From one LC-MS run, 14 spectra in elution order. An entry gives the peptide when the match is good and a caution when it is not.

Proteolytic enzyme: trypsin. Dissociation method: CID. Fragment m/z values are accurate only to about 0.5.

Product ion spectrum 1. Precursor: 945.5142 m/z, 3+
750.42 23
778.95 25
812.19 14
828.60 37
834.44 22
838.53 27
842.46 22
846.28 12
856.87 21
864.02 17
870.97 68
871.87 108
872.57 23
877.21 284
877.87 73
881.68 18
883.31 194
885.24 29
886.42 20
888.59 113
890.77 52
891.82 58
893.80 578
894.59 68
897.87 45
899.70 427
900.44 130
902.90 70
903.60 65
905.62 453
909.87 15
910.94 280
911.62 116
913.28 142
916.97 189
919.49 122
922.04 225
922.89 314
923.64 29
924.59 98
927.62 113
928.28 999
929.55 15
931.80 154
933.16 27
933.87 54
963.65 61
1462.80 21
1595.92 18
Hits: no confident match

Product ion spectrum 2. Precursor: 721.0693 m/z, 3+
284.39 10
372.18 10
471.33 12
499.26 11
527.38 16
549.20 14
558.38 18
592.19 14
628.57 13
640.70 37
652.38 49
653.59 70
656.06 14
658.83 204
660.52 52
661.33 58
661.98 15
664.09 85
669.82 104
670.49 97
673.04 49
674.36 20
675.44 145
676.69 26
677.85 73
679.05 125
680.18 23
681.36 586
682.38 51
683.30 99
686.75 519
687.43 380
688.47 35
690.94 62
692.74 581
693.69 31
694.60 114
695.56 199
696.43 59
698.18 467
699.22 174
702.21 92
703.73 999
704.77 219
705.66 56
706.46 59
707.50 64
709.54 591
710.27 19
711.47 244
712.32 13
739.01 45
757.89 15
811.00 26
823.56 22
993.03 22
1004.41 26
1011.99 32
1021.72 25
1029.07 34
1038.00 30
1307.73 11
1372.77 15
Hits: no reliable match

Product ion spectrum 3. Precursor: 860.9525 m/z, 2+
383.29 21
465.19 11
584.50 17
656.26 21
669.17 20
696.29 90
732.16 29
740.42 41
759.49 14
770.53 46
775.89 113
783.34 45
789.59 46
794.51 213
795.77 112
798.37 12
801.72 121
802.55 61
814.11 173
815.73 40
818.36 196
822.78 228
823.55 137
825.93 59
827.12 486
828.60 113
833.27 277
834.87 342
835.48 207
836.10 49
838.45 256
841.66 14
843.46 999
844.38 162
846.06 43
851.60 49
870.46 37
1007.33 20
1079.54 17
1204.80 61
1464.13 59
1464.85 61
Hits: unassigned

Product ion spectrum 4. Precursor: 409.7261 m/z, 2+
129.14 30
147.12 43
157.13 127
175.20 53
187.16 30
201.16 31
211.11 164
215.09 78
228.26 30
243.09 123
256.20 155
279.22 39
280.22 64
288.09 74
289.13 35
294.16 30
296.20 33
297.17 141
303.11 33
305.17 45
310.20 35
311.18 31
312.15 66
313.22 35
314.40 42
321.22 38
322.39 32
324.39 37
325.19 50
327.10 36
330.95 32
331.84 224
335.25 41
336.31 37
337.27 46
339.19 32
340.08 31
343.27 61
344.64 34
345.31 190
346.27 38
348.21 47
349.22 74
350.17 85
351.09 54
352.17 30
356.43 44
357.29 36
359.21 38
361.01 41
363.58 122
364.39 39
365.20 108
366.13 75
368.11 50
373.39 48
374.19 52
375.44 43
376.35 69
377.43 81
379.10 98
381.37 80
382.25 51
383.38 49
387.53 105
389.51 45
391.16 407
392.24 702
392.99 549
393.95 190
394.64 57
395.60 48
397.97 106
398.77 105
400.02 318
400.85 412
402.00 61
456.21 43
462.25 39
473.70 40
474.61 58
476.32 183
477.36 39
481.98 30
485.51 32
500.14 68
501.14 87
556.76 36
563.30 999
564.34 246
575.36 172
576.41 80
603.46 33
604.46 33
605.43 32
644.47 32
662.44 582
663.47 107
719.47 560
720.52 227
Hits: not identified

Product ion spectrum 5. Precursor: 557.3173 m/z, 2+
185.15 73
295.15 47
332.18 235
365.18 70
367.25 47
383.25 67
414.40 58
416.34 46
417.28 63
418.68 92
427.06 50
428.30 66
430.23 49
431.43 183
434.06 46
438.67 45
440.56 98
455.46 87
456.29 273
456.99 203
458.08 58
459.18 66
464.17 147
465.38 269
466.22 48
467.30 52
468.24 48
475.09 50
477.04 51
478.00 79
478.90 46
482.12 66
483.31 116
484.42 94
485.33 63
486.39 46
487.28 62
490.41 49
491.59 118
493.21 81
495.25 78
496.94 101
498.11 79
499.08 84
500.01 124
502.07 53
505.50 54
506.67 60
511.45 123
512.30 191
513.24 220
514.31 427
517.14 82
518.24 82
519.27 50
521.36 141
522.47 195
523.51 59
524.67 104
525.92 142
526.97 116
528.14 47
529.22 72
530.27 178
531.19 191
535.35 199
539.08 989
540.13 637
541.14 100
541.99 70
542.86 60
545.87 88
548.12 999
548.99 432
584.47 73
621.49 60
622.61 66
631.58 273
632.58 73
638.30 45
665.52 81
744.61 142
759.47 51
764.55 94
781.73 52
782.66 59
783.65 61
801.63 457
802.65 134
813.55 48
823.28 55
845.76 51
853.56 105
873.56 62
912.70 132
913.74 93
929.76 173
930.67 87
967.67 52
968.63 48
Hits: {"SPQGLTVVGQK": 0.98}
Peak identities:
| m/z | ion |
|---|---|
| 332.18 | y3 +GQK |
| 431.43 | y4 +V |
| 530.27 | y5 +V |
| 631.58 | y6 +T |
| 744.61 | y7 +L |
| 801.63 | y8 +G |
| 929.76 | y9 +Q |
| 185.15 | b2 +SP |
| 483.31 | b5 +QGL |
| 584.47 | b6 +T |
| 782.66 | b8 +VV |
| 967.67 | b10 +GQ |
| 414.40 | y4-NH3 |
| 783.65 | y8-H2O |
| 665.52 | b7-H2O |
| 764.55 | b8-H2O |
| 465.38 | b5-H2O or y9²⁺ |
| 548.12 | p-H2O²⁺ |
| 632.58 | y6 iso1 |
| 802.65 | y8 iso1 |
| 930.67 | y9 iso1 |

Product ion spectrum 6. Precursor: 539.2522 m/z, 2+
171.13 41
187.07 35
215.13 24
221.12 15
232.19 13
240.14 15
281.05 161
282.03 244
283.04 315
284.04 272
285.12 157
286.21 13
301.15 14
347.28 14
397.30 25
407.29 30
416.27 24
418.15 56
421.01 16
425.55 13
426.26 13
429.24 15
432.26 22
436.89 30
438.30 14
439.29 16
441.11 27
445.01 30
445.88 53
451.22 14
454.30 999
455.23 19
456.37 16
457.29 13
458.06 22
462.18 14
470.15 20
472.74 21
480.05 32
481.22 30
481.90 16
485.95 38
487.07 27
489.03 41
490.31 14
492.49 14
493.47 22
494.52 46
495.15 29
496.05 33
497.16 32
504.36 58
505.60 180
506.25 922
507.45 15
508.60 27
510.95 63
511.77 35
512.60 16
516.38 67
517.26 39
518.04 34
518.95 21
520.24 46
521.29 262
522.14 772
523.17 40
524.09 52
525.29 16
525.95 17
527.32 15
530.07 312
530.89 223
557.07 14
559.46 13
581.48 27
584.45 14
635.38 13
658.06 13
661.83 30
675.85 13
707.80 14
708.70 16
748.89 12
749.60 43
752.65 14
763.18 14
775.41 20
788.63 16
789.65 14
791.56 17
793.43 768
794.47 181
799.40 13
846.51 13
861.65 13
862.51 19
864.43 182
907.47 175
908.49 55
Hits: {"GINPDSFDGR": 0.75, "other": 0.25}
Peak identities:
| m/z | ion |
|---|---|
| 581.48 | y5 |
| 793.43 | y7 +PD |
| 907.47 | y8 +N |
| 454.30 | y8²⁺ |
| 171.13 | b2 +GI |
| 215.13 | y2-NH3 |
| 530.07 | p-H2O²⁺ |
| 794.47 | y7 iso1 |
| 908.49 | y8 iso1 |

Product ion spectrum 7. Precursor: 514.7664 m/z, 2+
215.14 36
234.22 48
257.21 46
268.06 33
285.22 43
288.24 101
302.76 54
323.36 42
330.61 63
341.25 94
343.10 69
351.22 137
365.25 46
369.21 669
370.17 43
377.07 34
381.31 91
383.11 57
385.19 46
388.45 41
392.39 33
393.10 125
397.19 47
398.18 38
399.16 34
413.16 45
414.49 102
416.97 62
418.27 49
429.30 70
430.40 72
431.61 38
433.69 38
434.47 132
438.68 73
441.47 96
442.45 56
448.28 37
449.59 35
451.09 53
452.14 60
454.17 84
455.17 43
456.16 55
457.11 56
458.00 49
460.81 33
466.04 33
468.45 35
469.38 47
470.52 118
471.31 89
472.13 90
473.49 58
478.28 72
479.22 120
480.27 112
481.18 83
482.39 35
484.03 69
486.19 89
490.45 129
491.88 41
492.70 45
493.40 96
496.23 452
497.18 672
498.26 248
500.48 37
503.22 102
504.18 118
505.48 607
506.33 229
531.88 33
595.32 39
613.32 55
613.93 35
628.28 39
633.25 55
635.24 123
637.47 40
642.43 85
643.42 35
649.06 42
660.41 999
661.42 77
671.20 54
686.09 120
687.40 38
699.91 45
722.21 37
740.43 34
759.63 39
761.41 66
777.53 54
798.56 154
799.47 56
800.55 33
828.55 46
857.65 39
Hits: {"(-17.03)-QGVTPESLSK": 0.50, "other": 0.50}
Peak identities:
| m/z | ion |
|---|---|
| 234.22 | y2 +SK |
| 434.47 | y4 +SL |
| 660.41 | y6 +PE |
| 761.41 | y7 +T |
| 381.31 | y7²⁺ |
| 369.21 | b4 |
| 595.32 | b6 +PE |
| 642.43 | y6-H2O |
| 351.22 | b4-H2O |
| 448.28 | b5-H2O |
| 341.25 | a4 |
| 505.48 | p-H2O²⁺ |
| 370.17 | b4 iso1 |
| 661.42 | y6 iso1 |

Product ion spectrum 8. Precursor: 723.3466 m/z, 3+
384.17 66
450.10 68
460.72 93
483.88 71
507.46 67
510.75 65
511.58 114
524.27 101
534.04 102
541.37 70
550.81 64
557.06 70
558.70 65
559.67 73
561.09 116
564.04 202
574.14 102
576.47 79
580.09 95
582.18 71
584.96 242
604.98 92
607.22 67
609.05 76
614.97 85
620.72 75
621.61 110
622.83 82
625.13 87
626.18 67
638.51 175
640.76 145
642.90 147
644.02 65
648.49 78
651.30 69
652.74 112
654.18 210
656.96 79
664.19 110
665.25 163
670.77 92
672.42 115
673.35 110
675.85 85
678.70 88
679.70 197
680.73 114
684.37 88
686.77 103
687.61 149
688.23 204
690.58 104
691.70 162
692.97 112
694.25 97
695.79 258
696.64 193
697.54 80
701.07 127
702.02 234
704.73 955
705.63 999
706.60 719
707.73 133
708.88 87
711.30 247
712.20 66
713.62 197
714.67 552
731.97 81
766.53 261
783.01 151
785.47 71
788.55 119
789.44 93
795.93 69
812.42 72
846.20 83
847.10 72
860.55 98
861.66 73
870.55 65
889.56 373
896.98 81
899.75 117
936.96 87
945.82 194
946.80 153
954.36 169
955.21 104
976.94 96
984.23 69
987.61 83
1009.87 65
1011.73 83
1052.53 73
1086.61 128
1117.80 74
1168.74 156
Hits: unknown

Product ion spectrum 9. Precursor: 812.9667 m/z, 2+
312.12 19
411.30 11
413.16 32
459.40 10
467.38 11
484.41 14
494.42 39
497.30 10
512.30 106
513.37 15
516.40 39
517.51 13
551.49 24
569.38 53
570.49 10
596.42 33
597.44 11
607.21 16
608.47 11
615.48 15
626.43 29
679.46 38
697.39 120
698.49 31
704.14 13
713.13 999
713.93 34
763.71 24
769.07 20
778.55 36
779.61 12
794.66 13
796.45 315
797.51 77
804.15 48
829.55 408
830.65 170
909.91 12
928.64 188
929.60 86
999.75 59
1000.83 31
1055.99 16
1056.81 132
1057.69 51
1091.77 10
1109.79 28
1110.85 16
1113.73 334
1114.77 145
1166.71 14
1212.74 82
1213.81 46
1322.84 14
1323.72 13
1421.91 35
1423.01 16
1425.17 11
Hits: none found

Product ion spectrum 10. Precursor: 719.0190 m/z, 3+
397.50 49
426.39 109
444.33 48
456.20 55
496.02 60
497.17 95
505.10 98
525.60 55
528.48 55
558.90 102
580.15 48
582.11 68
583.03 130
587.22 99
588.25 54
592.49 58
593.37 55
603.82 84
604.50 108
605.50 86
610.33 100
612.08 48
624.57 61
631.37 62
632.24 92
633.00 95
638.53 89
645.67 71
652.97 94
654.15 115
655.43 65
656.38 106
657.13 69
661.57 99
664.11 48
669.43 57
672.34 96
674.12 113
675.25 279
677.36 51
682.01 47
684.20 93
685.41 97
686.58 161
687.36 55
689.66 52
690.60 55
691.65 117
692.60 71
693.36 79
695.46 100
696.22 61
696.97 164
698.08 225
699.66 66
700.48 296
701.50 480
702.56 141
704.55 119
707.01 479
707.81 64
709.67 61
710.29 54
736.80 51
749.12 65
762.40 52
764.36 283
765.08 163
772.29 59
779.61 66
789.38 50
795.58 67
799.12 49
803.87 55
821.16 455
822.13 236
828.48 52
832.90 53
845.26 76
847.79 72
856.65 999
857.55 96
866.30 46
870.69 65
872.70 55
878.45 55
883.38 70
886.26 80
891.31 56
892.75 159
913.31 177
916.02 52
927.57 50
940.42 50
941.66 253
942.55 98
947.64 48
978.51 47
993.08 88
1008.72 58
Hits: unassigned

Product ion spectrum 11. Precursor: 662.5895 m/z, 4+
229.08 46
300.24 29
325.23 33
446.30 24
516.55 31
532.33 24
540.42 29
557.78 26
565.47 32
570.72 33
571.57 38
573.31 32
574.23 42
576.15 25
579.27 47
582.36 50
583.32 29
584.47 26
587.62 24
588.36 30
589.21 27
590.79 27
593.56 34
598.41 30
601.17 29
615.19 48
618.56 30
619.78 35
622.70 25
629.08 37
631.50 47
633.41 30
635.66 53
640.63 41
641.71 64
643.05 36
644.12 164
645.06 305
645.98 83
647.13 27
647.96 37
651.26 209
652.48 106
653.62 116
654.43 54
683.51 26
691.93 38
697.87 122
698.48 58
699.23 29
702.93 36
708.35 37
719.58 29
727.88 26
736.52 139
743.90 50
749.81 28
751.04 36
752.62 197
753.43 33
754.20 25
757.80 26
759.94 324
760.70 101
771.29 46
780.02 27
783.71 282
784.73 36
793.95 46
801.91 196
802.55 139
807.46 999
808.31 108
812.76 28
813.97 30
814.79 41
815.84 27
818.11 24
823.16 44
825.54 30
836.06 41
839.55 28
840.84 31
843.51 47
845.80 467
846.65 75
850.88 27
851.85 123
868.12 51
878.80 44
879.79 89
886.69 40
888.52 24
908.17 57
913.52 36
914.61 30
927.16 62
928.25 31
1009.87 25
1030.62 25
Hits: {"LDAAADEKVTFDQVIAVNDDKELK": 0.30, "other": 0.70}
Peak identities:
| m/z | ion |
|---|---|
| 697.87 | y18³⁺ |
| 759.94 | y20³⁺ +AD |
| 783.71 | y21³⁺ +A |
| 807.46 | y22³⁺ +A |
| 845.80 | y23³⁺ +D |
| 229.08 | b2 +LD |
| 300.24 | b3 +A |
| 913.52 | b9 |
| 752.62 | b14²⁺ |

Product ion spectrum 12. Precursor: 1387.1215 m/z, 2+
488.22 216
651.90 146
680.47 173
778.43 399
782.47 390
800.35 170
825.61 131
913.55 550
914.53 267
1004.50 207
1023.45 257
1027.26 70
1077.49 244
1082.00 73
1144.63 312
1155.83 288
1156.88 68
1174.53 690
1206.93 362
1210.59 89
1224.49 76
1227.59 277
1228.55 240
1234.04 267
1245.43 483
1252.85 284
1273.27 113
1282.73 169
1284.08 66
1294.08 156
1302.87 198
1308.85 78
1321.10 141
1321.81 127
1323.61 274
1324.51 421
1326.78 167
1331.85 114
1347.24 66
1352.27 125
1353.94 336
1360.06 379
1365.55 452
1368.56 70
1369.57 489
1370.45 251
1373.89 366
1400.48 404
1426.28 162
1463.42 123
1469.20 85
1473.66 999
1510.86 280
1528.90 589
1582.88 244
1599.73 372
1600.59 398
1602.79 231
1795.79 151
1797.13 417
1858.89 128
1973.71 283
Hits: {"MADAVIEANQGAEVEAPVAEEVSEDAE": 0.90}
Peak identities:
| m/z | ion |
|---|---|
| 778.43 | y7 |
| 1077.49 | y10 +VAE |
| 1174.53 | y11 +P |
| 1245.43 | y12 +A |
| 1473.66 | y14 +VE |
| 1602.79 | y15 +E |
| 1858.89 | y18 +QGA |
| 488.22 | b5 |
| 1528.90 | b15 |
| 1599.73 | b16 +A |
| 1795.79 | b18 +PV |
| 1227.59 | y12-H2O |
| 1282.73 | b13-H2O |
| 1510.86 | b15-H2O |
| 1228.55 | y12-H2O iso1 |
| 1600.59 | b16 iso1 |

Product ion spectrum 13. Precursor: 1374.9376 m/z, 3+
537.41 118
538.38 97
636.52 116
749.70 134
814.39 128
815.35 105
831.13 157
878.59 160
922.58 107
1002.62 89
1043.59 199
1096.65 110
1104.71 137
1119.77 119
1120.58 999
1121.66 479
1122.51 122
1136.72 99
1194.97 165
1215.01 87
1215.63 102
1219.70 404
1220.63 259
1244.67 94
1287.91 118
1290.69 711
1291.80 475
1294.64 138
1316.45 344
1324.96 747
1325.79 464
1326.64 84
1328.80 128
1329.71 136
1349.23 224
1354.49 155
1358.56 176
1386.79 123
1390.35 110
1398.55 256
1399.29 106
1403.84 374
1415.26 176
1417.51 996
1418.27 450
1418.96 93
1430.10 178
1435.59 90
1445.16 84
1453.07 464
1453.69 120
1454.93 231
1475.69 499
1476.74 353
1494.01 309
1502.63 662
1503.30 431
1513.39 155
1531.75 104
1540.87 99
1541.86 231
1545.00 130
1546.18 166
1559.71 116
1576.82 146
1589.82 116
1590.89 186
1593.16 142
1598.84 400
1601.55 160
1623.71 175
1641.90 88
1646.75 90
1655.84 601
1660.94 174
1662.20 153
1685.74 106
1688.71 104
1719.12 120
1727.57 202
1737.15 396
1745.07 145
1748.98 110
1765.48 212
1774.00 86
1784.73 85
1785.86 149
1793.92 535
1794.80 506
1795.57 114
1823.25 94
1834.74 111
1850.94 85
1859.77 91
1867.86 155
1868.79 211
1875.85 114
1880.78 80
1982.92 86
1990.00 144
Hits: {"DMQYLYNDGDLFNFMDTESYEQIAVNQEIVGDSMK": 0.99}
Peak identities:
| m/z | ion |
|---|---|
| 537.41 | y5 |
| 636.52 | y6 +V |
| 878.59 | y8 +EI |
| 1120.58 | y10 +NQ |
| 1219.70 | y11 +V |
| 1290.69 | y12 +A |
| 1403.84 | y13 +I |
| 1660.94 | y15 +EQ |
| 831.13 | y15²⁺ |
| 1324.96 | y23²⁺ |
| 1398.55 | y24²⁺ +F |
| 1454.93 | y25²⁺ +L |
| 1540.87 | y27²⁺ +GD |
| 1737.15 | y30²⁺ +YND |
| 814.39 | b6 |
| 1043.59 | b8 +ND |
| 1215.63 | b10 +GD |
| 1475.69 | b12 +LF |
| 1867.86 | b15 +NFM |
| 1982.92 | b16 +D |
| 1417.51 | b23²⁺ |
| 1453.07 | b24²⁺ +A |
| 1502.63 | b25²⁺ +V |
| 1386.79 | y13-NH3 |
| 1531.75 | y14 or y27-H2O²⁺ |
| 1121.66 | y10 iso1 |
| 1220.63 | y11 iso1 |
| 1291.80 | y12 iso1 |
| 1476.74 | b12 iso1 |
| 1868.79 | b15 iso1 |

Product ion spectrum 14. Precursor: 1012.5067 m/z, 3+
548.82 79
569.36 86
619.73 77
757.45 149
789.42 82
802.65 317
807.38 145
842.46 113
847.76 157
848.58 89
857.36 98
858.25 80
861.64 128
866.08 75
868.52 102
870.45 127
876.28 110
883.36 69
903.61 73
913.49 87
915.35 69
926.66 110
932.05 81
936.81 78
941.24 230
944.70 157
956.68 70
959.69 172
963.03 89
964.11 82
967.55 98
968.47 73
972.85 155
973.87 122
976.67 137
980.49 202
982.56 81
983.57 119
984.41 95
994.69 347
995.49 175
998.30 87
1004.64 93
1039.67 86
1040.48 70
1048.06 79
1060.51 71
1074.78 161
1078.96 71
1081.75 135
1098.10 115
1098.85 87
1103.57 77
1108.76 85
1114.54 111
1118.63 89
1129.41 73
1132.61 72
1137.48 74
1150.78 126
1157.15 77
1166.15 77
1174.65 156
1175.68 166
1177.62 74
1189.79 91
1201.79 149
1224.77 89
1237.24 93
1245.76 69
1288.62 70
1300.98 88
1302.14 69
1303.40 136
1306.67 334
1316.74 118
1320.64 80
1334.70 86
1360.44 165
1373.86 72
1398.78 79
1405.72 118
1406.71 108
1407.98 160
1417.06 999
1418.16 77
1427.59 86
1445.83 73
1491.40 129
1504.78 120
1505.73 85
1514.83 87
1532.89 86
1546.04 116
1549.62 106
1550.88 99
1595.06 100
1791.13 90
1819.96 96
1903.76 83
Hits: {"VATDETASITEGMVVNGDIQTTGSLDLIGK": 0.90}
Peak identities:
| m/z | ion |
|---|---|
| 802.65 | y8 |
| 903.61 | y9 +T |
| 1004.64 | y10 +T |
| 1132.61 | y11 +Q |
| 1245.76 | y12 +I |
| 959.69 | y19²⁺ |
| 1074.78 | y21²⁺ +TE |
| 1174.65 | y23²⁺ +SI |
| 1118.63 | b11 |
| 1175.68 | b12 +G |
| 1306.67 | b13 +M |
| 1405.72 | b14 +V |
| 1504.78 | b15 +V |
| 1189.79 | b24²⁺ |
| 1360.44 | b27²⁺ +LDL |
| 1417.06 | b28²⁺ +I |
| 1373.86 | y27-H2O²⁺ |
| 870.45 | b9-H2O |
| 1288.62 | b13-H2O |
| 1108.76 | b22-H2O²⁺ |
| 1237.24 | b25-H2O²⁺ |
| 1407.98 | b28-H2O²⁺ |
| 757.45 | b8-H2O or y15-H2O²⁺ |
| 1406.71 | b14 iso1 |
| 1505.73 | b15 iso1 |